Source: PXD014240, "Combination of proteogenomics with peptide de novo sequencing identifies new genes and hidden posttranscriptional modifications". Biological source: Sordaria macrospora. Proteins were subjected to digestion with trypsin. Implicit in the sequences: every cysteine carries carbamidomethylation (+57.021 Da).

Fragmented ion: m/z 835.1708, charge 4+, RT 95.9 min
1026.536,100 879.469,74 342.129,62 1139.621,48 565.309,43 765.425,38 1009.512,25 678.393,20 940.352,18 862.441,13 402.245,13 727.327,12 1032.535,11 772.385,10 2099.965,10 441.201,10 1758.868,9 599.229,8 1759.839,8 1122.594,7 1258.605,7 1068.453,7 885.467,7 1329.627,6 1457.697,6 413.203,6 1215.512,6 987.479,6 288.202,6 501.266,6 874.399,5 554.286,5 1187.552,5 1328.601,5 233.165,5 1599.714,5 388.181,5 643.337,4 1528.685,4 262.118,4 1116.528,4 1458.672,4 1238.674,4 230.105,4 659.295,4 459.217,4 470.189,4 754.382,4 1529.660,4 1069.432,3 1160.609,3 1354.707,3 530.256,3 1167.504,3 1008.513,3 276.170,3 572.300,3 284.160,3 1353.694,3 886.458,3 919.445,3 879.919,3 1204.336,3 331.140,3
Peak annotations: {"288.202": "y2 +LR", "402.245": "y3 +N", "565.309": "y4 +Y", "678.393": "y5 +L", "765.425": "y6 +S", "879.469": "y7 +N", "1026.536": "y8 +F", "1139.621": "y9 +L", "501.266": "b5", "572.300": "b6 +A", "643.337": "b7 +A", "772.385": "b8 +E", "885.467": "b9 +L", "1032.535": "b10 +F", "1758.868": "b17", "2099.965": "b20 +PED", "862.441": "y7-NH3", "1009.512": "y8-NH3", "1122.594": "y9-NH3", "284.160": "b3-H2O", "413.203": "b4-NH3", "554.286": "b6-H2O", "919.445": "b18-H2O^2", "262.118": "FN internal", "276.170": "FK internal", "342.129": "DEP internal", "388.181": "STQA internal", "470.189": "PAEGD internal", "599.229": "PAEGDE internal"}
Candidate sequences:
- ISTQAAAELFKPAEGDEPEDVLFNSLYNLR (99%)
PTMs: none
Elemental formula: C149H229N37O50
Explained intensity: 75%
Backbone bonds with an ion: 16 of 29
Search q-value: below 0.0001
From protein: 3-hydroxyisobutyryl-CoA hydrolase (SMACR_02624, A0A8S9A3M2)
Location: 46-75
Precursor neutral mass: 3336.654 Da